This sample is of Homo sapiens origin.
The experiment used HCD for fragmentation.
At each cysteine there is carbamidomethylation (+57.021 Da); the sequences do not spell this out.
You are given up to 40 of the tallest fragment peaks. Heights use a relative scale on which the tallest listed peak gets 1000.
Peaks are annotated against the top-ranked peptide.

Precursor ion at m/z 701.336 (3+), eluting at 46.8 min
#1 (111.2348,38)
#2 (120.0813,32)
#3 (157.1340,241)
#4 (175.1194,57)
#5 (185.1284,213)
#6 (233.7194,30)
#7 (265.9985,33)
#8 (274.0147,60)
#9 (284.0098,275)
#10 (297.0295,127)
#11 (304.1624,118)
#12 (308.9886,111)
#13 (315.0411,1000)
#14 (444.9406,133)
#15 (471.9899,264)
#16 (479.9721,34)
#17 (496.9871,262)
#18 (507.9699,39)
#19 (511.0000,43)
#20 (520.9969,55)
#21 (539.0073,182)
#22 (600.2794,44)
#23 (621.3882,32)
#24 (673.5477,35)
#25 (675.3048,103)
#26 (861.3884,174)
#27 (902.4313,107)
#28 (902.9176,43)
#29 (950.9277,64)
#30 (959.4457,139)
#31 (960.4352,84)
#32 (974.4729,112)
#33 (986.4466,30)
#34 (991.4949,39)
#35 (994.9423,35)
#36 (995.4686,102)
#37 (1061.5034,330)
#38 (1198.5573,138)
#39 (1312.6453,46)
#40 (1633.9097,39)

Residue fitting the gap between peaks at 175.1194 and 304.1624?
Here the gap is 129.0430, a match for glutamate (E) with its residue mass of 129.0426.

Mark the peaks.
y1 (175.1194) | y2 (304.1624) | y5 (675.3048) | y6 (861.3884) | y7 (974.4729) | y8 (1061.5034) | y9 (1198.5573) | y16^2+ (959.4457) | b2 (185.1284) | y16-NH3^2+ (950.9277) | y17-NH3^2+ (986.4466) | a2 (157.1340) | imm. F (120.0813)

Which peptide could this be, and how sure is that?
#1 IADGGFTELHSLWQNEER: firm, 99%

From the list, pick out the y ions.
y1, y2, y5, y6, y7, y8, y9 and y16.